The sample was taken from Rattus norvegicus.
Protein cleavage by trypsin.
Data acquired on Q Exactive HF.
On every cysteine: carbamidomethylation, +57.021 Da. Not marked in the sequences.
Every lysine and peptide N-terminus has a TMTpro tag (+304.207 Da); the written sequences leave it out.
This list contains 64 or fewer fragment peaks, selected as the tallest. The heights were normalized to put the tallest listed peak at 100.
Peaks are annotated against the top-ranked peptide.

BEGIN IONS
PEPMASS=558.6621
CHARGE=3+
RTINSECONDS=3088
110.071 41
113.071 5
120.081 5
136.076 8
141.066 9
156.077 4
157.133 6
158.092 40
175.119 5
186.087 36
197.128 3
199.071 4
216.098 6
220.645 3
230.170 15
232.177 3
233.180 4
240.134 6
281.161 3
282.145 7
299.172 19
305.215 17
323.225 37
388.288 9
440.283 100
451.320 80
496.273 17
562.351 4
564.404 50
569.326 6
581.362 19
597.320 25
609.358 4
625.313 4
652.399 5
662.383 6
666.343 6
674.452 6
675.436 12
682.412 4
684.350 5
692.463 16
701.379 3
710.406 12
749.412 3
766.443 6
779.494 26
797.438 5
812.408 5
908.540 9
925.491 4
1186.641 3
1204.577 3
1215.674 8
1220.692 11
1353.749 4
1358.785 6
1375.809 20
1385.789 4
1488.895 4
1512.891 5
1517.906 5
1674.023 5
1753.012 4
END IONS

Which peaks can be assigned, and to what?
mz,ion
451.320,y1
564.404,y2
779.494,y4
305.215,whole tag
692.463,y3
675.436,y3-17
908.540,y5
136.076,imm. Y
766.443,b4
674.452,y3-18
749.412,b4-17

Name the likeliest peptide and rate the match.
NALYESQLK, near certain, 99%

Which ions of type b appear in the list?
b4.

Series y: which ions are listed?
y1, y2, y3, y4 and y5.

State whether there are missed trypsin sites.
No, none.

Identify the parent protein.
Transmembrane protein 181 (Tmem181, A0A8I6GD86), residues 502 to 510.